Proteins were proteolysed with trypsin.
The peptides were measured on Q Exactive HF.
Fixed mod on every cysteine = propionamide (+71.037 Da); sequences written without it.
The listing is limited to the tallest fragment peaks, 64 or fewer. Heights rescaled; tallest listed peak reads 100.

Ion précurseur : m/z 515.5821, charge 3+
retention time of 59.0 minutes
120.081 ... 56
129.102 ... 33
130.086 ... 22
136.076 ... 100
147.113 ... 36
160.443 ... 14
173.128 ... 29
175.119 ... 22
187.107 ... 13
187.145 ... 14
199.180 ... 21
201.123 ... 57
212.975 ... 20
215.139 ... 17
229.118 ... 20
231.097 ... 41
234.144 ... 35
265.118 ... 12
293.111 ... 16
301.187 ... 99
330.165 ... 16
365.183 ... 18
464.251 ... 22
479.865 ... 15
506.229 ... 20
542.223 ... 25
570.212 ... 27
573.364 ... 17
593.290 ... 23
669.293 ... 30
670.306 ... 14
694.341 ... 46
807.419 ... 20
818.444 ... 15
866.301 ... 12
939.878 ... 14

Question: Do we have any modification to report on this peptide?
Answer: The answer is no.

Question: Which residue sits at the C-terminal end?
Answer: Lysine [K].

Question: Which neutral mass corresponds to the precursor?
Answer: Take the m/z, subtract 1.00728, multiply what remains by 3, and you get 1543.724 Da.

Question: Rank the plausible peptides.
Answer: YEGGYPALTEVMSK, very strong, 99%

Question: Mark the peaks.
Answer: [(129.10, "y1-H2O"), (130.09, "y1-NH3"), (136.08, "imm. Y"), (147.11, "y1"), (234.14, "y2"), (265.12, "a2"), (293.11, "b2"), (330.17, "internal-TEV"), (365.18, "y3"), (464.25, "y4"), (542.22, "a5"), (570.21, "b5"), (593.29, "y5"), (694.34, "y6"), (807.42, "y7")]

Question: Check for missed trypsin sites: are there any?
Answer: Zero.

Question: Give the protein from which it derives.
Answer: Glioblastoma amplified sequence (NIPSNAP2, Q3SWX4), residues 130 to 143.